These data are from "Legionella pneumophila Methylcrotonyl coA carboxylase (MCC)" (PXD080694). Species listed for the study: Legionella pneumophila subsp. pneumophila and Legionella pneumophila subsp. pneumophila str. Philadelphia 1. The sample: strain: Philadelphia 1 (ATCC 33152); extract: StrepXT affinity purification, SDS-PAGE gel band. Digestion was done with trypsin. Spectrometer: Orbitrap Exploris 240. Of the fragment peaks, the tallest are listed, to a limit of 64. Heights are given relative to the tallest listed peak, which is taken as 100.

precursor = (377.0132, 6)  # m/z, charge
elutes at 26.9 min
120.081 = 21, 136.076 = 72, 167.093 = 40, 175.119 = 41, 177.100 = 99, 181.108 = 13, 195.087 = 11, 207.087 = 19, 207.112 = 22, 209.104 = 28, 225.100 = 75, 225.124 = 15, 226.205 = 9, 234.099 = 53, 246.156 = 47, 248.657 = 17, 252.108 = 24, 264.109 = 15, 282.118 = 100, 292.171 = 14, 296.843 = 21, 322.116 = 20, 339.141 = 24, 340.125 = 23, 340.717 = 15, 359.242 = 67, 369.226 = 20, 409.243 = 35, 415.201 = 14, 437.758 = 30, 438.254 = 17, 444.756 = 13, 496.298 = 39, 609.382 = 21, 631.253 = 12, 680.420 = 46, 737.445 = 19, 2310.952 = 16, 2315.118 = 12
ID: HSGVSDH(+57.02)YAENDAHALHLAR
Chance of being right: 25%
Close rivals: (+57.02)-HSGVSDHYAENDAHALHLAR (prob. 20%); HSGVSDHYAEND(+57.02)AHALHLAR (prob. 10%); HSGVSD(+57.02)HYAENDAHALHLAR (prob. 10%)
Same sequence; the site is what is uncertain.
Measured neutral mass: 2256.036 Da
Interpreted peaks under the best match: 136.076: imm. Y, 175.119: y1, 181.108: AH-CO internal, 207.087: b2-H2O, 209.104: AH internal, 225.100: b2, 246.156: y2, 248.657: y4^2+, 264.109: b3-H2O, 282.118: b3, 296.843: y8^3+, 340.717: y6^2+, 359.242: y3, 409.243: y7^2+, 444.756: y8^2+, 496.298: y4, 609.382: y5, 680.420: y6